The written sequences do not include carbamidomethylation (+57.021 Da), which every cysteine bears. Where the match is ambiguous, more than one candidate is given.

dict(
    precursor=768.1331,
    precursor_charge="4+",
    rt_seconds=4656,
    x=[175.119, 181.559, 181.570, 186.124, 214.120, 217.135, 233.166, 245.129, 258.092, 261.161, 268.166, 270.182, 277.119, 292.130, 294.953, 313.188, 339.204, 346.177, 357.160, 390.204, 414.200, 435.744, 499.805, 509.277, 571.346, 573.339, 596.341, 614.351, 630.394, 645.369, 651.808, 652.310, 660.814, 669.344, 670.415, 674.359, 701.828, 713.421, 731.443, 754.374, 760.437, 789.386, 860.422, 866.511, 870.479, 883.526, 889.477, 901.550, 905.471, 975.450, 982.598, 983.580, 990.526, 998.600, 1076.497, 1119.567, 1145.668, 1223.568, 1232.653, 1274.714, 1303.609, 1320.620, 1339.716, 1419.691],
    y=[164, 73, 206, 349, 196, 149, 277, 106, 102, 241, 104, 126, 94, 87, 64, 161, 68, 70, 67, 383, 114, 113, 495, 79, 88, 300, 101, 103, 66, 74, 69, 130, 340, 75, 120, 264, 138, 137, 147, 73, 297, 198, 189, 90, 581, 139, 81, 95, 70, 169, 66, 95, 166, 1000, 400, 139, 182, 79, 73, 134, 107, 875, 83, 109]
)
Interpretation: AWPGGCGDK[Acetyl]K[Acetyl]LGANYAPCVLPQLQAASR
P(correct): 25%
Not ruled out: something else [75%]
Measured neutral mass: 3068.503 Da
Fragment matches: 175.119 y1; 645.369 y6; 870.479 y8; 435.744 y8++; 1339.716 y12

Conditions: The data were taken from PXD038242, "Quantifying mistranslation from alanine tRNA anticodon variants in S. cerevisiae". organism=Saccharomyces cerevisiae. Bead-beating lysis, reduction/alkylation, LysC digestion (or Sulfo-NHS acetylation plus trypsin for Lys variants), C18 stage-tip desalting; C18 nanoLC 95-min gradient, Orbitrap Eclipse data-dependent HCD MS/MS. Experimental condition: material: cells; medium: medium lacking leucine and uracil. The protein sample was treated with trypsin for digestion. The measurements used Orbitrap Eclipse as the mass spectrometer and HCD for fragmentation.